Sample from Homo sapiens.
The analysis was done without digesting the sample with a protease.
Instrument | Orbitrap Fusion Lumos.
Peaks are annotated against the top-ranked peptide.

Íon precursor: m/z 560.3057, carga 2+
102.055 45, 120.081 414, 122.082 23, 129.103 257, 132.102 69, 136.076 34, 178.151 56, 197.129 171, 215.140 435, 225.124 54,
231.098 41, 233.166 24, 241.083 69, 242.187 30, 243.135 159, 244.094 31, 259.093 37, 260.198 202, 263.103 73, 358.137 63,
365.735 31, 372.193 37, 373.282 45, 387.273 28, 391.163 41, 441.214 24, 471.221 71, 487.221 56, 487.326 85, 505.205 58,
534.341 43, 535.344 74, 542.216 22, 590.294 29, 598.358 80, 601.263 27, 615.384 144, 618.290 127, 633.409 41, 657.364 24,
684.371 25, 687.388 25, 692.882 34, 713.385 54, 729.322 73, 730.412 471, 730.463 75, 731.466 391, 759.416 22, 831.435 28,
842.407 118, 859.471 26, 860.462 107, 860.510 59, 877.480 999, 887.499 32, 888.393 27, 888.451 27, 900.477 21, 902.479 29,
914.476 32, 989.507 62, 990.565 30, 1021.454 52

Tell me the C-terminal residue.
Residue: leucine or isoleucine (L/I).

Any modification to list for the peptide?
No, there is none to report.

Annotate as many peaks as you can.
y1+ +L: 132.102
y2+ +K: 260.198
y3+ +L: 373.282
y4+ +N: 487.326
y5+ +Q: 615.384
y6+ +D: 730.412
y7+ +F: 877.480
y8+ +L: 990.565
b2+ +EL: 243.135
y2-H2O+: 242.187
y5-NH3+: 598.358
y6-NH3+: 713.385
y7-H2O+: 859.471
y7-NH3+: 860.462
b2-H2O+: 225.124
b3-H2O+: 372.193
b4-H2O+: 487.221
b6-H2O+: 729.322
b7-H2O+: 842.407
a1+: 102.055
a2+: 215.140
DQ internal: 244.094
FD internal: 263.103
DQN internal: 358.137
FDQ internal: 391.163
DQNL internal: 471.221
FDQN internal: 505.205
F immonium: 120.081

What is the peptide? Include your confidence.
1. ELFDQNLKL, probability 0.99

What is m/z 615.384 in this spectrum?
That's y5+ at m/z 615.384, in other words the last 5 residues (QNLKL), charge 1+.